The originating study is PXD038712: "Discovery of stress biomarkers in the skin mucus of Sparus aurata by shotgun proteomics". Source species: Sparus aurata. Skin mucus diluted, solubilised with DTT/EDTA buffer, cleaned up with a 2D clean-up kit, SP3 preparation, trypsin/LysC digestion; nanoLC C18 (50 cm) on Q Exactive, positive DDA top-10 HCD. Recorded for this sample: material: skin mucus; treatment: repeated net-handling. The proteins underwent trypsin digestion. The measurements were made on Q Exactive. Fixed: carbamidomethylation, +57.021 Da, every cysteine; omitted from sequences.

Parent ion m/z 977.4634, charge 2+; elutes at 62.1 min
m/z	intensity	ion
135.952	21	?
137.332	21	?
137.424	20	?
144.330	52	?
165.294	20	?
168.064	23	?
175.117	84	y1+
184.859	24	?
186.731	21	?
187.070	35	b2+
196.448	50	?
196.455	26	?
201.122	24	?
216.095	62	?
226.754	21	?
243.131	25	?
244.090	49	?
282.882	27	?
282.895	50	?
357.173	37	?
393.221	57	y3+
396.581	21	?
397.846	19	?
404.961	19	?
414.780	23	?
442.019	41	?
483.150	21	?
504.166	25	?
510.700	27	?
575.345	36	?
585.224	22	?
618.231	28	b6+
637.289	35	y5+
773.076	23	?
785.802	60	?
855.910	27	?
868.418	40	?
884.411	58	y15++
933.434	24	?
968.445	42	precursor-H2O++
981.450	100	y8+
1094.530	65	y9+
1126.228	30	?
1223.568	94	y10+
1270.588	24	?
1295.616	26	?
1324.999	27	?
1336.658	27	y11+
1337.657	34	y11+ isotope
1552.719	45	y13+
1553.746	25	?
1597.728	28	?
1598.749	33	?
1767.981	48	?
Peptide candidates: {"GESQTDIEISKEEDFAR": "fairly high"}
Modifications: none
Chemical formula: C81H128N22O34
Theoretical neutral mass: 1952.8963 Da
Precursor error: +8.1 ppm
Matched intensity: 36%
Backbone bonds with an ion: 9 of 16
Source protein: T-complex protein 1 subunit gamma (CCT3, A0A671URF2)
Species: Sparus aurata